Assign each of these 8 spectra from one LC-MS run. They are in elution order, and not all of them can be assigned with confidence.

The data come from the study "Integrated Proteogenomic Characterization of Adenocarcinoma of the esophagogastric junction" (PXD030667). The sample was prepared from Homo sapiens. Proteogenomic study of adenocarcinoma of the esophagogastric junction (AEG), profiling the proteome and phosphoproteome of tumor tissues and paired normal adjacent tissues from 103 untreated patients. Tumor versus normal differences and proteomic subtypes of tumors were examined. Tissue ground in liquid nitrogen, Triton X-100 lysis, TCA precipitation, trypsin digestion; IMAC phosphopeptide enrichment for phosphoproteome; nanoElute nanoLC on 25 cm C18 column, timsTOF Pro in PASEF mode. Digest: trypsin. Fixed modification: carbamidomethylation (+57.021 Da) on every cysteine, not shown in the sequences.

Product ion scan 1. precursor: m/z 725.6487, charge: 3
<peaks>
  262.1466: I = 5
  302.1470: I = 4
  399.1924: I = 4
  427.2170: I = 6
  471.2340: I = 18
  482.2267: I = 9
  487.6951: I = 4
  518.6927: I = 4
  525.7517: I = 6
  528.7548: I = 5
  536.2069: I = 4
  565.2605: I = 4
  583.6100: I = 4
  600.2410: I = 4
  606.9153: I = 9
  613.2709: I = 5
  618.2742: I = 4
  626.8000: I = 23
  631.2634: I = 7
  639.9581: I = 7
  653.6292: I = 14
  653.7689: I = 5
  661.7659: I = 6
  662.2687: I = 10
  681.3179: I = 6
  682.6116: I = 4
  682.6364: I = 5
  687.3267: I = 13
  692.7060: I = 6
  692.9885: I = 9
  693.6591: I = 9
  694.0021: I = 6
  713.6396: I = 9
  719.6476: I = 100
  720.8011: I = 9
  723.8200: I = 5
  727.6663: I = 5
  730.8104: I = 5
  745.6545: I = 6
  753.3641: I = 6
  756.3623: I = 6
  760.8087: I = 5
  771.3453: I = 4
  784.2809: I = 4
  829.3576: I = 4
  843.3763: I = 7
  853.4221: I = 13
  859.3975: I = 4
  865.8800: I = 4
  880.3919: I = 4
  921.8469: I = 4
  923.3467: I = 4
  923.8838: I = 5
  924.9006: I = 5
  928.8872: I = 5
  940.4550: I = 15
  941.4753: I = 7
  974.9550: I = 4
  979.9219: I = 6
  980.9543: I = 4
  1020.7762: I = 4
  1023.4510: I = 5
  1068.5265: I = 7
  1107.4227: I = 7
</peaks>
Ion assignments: y2 +SR (262.1466); y8 (853.4221); y8(2+) (427.2170); y9 +S (940.4550); y10 +Q (1068.5265); y12(2+) +PS (626.8000); y15(2+) +HTS(ph) (829.3576); y18(2+) +LST (979.9219); y18(3+) (653.6292); y19(2+) +S (1023.4510); y19(3+) (682.6364); b7 (756.3623); b8 +S(ph) (923.3467); b10 +PS (1107.4227); b12(2+) +QS (661.7659); b17(2+) (928.8872); y3-NH3 (302.1470); y10-H2O(2+) (525.7517); b4-H2O (399.1924); parent-H3PO4(3+) (692.9885); parent-H2O(3+) (719.6476); b12(2+) 13C (662.2687)
Suggested sequence: ESLSTHTS(ph)PSQSPNSVHGSR
Confidence: medium, 70%
Alternative assignments: ESLSTHT(ph)SPSQSPNSVHGSR, very low, 10%; ESLS(ph)THTSPSQSPNSVHGSR, very low, 10%
The peaks do not settle the modification site.
Organism: Homo sapiens

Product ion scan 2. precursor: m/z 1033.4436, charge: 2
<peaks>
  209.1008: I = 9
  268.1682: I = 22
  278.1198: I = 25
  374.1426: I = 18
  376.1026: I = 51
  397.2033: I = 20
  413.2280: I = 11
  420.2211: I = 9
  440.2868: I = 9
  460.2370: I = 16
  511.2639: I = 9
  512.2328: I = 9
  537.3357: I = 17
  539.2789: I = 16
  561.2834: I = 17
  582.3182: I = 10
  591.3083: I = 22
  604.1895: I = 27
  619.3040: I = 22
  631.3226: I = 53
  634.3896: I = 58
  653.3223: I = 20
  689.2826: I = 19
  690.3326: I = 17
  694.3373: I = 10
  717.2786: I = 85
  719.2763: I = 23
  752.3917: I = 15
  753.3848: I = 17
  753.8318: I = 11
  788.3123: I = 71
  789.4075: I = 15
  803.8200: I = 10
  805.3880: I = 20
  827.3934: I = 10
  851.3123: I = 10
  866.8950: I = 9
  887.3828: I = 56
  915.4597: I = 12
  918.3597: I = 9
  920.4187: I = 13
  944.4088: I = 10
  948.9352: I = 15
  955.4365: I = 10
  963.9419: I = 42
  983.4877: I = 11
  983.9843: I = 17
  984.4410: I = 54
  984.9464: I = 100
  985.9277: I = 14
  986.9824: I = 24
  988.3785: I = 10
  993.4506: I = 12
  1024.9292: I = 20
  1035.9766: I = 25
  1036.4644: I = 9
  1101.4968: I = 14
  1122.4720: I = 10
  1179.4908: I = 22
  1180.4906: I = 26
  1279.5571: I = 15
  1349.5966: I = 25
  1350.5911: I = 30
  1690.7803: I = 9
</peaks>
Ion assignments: y4 (420.2211); y6 +PN (631.3226); y8 +SS (805.3880); y9 +D (920.4187); y11 +SD (1122.4720); y12 +G (1179.4908); y14 +AV (1349.5966); y17 +PMI (1690.7803); b2 +AH (209.1008); b3 +S(ph) (376.1026); b5 +PM (604.1895); b6 +I (717.2786); b7 +A (788.3123); b8 +V (887.3828); b9 +G (944.4088); y19-H3PO4(2+) (948.9352); b3-H3PO4 (278.1198); b6-H3PO4 (619.3040); b7-H3PO4 (690.3326); b8-H3PO4 (789.4075); a6 (689.2826); parent-H3PO4(2+) (984.4410); parent-NH3(2+) (1024.9292); parent-H3PO4(2+) 13C (984.9464); y12 13C (1180.4906); y14 13C (1350.5911)
Suggested sequence: AHS(ph)PMIAVGSDDSSPNAMAK
Confidence: high, 99%
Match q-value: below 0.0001
Organism: Homo sapiens

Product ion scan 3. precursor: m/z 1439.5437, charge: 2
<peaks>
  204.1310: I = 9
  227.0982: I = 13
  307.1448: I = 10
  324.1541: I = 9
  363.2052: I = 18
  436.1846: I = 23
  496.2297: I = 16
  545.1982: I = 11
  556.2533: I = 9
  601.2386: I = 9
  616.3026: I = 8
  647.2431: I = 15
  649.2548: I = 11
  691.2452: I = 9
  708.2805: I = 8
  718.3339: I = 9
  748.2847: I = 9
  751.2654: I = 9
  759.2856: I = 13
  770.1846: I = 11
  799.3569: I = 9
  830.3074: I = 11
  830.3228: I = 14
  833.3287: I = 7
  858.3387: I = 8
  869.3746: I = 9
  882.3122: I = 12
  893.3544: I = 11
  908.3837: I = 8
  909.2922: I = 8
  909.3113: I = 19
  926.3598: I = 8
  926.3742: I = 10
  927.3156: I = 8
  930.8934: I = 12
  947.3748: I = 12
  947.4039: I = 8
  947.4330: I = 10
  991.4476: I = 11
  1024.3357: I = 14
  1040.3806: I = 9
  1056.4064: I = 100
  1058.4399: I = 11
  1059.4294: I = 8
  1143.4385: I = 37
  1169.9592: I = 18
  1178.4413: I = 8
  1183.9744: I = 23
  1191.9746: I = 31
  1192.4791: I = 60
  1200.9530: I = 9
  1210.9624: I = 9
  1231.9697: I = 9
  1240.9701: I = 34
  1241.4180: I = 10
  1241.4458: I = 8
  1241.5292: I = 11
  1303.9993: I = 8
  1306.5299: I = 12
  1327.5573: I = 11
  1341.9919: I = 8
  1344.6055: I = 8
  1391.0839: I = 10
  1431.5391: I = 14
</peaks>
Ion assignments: y2 +CK (307.1448); y3 +E (436.1846); y5 +CY (759.2856); y6 +A (830.3228); y8 +PE (1056.4064); y9 +S (1143.4385); y21(2+) (1240.9701); b8 (858.3387); y21-H3PO4(2+) (1191.9746); y21-H2O(2+) (1231.9697); internal-PEP (324.1541); internal-PPVS(ph)GE (647.2431); y21-H3PO4(2+) 13C (1192.4791)
Suggested sequence: GNPEPPVS(ph)GEM(ox)DDNSLSPEACYECK
Confidence: low, 50%
Alternative assignments: GNPEPPVSGEM(ox)DDNS(ph)LSPEACYECK, very low, 30%; GNPEPPVSGEM(ox)DDNSLS(ph)PEACYECK, very low, 5%
The peaks do not settle the modification site.
Organism: Homo sapiens

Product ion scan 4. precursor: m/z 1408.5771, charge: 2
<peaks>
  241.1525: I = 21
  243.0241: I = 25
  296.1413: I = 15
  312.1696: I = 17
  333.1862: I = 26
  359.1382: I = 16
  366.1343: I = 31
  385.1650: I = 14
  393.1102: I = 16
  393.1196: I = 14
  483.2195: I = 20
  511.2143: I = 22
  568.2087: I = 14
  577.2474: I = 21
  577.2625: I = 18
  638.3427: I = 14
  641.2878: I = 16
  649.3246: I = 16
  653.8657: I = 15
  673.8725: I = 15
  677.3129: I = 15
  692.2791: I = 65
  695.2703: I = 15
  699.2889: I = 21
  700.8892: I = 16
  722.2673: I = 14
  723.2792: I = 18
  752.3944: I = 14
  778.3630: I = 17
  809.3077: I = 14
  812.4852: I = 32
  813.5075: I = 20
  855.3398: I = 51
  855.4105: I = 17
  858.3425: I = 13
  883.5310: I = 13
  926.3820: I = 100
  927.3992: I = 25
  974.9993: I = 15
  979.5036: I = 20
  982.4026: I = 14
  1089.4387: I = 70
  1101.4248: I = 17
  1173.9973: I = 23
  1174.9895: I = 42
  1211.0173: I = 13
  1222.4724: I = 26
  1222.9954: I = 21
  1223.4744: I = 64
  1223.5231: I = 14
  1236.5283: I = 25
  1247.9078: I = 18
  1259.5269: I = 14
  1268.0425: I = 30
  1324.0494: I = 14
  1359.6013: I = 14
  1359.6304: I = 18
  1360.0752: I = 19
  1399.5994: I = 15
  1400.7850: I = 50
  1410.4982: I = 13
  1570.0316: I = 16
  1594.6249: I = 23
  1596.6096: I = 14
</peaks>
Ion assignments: y3 +GTR (333.1862); y5 +ED (577.2625); y6 +D (692.2791); y7 +Y (855.3398); y8 +A (926.3820); y9 +Y (1089.4387); y10 +F (1236.5283); y13 +QDD (1594.6249); y20(2+) (1222.4724); parent-H3PO4(2+) (1359.6013); internal-PSQS(ph)EL (722.2673)
Suggested sequence: LATSPSQS(ph)ELQQDDFYAYDEDGTR
Confidence: very low, 35%
Alternative assignments: LATS(ph)PSQSELQQDDFYAYDEDGTR, very low, 30%; LATSPS(ph)QSELQQDDFYAYDEDGTR, very low, 20%; other, very low, 15%
The peaks do not settle the modification site.
Organism: Homo sapiens

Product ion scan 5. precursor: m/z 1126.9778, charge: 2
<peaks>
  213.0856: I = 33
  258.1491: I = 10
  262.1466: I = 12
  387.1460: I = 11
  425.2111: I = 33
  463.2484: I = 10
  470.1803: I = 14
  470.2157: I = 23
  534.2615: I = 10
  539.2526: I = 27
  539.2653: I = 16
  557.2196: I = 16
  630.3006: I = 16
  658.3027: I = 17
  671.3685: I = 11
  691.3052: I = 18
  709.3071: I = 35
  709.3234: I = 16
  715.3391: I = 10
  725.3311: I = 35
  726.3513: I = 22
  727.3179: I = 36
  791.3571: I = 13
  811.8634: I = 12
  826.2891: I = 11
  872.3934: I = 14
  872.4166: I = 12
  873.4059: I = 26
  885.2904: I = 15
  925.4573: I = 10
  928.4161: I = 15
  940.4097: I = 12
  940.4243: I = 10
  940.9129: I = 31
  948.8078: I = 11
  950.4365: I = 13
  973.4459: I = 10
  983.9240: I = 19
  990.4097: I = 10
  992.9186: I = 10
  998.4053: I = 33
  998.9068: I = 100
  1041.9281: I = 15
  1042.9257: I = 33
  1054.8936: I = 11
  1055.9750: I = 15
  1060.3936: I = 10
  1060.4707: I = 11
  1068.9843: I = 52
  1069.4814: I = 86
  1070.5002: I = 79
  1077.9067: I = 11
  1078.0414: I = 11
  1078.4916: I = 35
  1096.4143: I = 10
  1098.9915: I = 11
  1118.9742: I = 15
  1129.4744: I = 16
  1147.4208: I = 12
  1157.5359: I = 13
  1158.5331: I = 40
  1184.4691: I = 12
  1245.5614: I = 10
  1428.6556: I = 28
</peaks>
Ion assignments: y2 +SR (262.1466); y3 +Y (425.2111); y4 +N (539.2526); y5 +W (725.3311); y6 +F (872.3934); y7 +T (973.4459); y8 +P (1070.5002); y9 +S (1157.5359); y12 +PSS (1428.6556); y17(2+) (998.4053); y18(2+) +S (1041.9281); b3 +LGS (258.1491); b5 +PD (470.2157); b7 +ST (658.3027); b11 (1096.4143); y18-H3PO4(2+) (992.9186); b8-H3PO4 (727.3179); internal-SPDS (387.1460)
Suggested sequence: LGSPDSTS(ph)PSSSPTFWNYSR
Confidence: fairly high, 95%
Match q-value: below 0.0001
Organism: Homo sapiens

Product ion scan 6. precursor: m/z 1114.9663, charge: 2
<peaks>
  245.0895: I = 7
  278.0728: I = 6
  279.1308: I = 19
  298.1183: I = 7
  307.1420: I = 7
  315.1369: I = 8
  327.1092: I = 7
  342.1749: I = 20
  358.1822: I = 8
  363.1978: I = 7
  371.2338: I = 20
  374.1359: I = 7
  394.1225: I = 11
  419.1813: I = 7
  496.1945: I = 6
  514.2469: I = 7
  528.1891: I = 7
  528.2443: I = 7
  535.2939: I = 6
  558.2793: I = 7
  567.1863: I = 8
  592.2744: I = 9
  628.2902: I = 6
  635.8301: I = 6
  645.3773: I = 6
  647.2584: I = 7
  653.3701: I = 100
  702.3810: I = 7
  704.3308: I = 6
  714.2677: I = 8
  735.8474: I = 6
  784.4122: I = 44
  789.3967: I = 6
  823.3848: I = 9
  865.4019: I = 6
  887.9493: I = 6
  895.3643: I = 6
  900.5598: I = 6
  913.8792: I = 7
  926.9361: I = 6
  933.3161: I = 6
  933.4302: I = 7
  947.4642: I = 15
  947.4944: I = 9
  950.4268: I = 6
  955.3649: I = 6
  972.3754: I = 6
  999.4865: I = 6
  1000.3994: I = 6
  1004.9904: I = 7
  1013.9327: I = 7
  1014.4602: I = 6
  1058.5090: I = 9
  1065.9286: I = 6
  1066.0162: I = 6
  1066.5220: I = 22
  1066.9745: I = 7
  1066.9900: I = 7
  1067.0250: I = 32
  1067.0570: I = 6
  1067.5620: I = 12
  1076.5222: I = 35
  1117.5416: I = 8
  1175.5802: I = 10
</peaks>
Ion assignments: y3 +PVR (371.2338); y6 +PAN (653.3701); y7 +M (784.4122); y8 +Y (947.4642); y9 +E (1076.5222); y10 +V (1175.5802); b3 +NVQ (342.1749); b4 +W (528.2443); y9-H2O (1058.5090)
Suggested sequence: NVQWDEDS(ph)VEYMPANPVR
Confidence: fairly high, 90%
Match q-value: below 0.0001
Organism: Homo sapiens

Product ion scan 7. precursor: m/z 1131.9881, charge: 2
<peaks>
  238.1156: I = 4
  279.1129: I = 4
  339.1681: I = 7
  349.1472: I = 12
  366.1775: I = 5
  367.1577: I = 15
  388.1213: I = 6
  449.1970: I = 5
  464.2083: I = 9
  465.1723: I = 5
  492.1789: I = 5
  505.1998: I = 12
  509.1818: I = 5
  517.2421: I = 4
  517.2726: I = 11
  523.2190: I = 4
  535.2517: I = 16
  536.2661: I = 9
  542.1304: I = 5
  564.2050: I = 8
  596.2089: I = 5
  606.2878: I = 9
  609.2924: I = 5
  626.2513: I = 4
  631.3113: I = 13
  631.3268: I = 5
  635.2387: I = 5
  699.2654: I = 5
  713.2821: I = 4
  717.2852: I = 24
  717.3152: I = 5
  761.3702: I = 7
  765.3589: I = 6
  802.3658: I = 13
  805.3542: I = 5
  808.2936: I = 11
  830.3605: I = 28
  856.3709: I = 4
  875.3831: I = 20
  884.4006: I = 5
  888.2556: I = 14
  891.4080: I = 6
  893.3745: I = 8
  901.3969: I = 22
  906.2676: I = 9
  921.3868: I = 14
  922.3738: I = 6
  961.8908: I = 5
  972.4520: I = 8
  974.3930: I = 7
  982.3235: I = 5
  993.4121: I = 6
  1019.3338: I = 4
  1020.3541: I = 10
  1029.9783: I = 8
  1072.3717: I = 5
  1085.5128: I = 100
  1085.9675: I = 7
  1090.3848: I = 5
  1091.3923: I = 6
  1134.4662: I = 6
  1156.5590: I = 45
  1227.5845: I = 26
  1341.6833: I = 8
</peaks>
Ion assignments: y5 (517.2726); y6 +N (631.3113); y8 +DE (875.3831); y10 +PL (1085.5128); y11 +A (1156.5590); y12 +A (1227.5845); y17-H3PO4(2+) (891.4080); b4-H2O (366.1775); b4-NH3 (367.1577); b8-NH3 (906.2676); b9-NH3 (1019.3338); b10-NH3 (1090.3848)
Suggested sequence: QPGTCS(ph)PDLAAPLDENGAVDR
Confidence: fairly high, 90%
Organism: Homo sapiens

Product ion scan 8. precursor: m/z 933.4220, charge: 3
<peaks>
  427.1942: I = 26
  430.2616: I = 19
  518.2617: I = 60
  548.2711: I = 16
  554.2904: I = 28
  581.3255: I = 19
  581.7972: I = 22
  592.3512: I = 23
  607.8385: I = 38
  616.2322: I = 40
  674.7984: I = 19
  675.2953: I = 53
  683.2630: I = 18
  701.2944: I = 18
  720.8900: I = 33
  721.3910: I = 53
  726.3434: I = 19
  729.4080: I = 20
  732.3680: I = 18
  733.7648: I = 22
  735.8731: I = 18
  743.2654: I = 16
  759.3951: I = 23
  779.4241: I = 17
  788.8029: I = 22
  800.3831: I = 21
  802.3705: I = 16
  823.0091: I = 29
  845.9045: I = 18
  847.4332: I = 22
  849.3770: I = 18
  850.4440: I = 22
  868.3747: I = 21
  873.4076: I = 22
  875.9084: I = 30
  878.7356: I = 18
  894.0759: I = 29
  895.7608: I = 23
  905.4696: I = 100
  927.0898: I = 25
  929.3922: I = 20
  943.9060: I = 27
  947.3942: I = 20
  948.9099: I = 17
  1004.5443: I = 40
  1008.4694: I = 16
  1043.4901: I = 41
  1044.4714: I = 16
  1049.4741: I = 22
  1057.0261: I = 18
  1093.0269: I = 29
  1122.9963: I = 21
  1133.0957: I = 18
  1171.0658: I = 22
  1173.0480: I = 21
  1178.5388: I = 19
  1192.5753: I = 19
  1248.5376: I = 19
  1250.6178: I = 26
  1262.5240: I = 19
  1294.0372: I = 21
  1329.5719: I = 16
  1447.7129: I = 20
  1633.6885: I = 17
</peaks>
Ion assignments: y4 (430.2616); y8 (905.4696); y9 +V (1004.5443); y11(2+) +PL (607.8385); y13(2+) +PE (720.8900); y18(2+) (1043.4901); b5 (616.2322); b5-H3PO4 (518.2617); b8-H3PO4 (873.4076); internal-PEEEEE (743.2654); y13(2+) 13C (721.3910)
Suggested sequence: S(ph)TFSLPEEEEEPEPLVFAEQPSVK
Confidence: low, 55%
Alternative assignments: STFS(ph)LPEEEEEPEPLVFAEQPSVK, very low, 25%; ST(ph)FSLPEEEEEPEPLVFAEQPSVK, very low, 5%
The peaks do not settle the modification site.
Organism: Homo sapiens